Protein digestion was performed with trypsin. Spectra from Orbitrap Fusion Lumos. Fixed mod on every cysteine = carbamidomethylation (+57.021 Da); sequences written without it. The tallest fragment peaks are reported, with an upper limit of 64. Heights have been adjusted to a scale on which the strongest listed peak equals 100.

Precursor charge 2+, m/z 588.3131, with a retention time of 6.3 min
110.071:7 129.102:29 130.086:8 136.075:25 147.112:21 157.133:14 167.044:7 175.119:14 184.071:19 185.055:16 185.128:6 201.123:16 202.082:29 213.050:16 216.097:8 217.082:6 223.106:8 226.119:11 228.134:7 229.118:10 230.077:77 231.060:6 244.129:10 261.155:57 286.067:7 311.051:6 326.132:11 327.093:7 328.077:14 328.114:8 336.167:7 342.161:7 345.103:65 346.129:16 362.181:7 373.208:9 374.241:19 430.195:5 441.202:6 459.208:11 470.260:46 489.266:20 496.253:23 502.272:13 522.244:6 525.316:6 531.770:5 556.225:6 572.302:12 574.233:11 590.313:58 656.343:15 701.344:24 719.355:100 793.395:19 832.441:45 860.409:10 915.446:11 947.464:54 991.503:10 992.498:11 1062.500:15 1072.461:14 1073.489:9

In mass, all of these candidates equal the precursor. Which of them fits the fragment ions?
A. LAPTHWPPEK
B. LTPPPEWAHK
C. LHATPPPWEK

A

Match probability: 99%
Fragment assignments: 147.112 = y1, 373.208 = y3, 470.260 = y4, 656.343 = y5, 793.395 = y6, 991.503 = y8, 496.253 = y8++, 531.770 = y9++, 185.128 = b2, 129.102 = y1-H2O, 130.086 = y1-NH3, 502.272 = b5-H2O, 157.133 = a2, 110.071 = imm H, 992.498 = y8 13C
Likely co-fragmented peptide: NDDIETDINK (2+, m/z 588.77): 230.077 = b2, 261.155 = y2, 345.103 = b3, 374.241 = y3, 489.266 = y4, 590.313 = y5, 719.355 = y6, 832.441 = y7, 947.464 = y8, 1062.500 = y9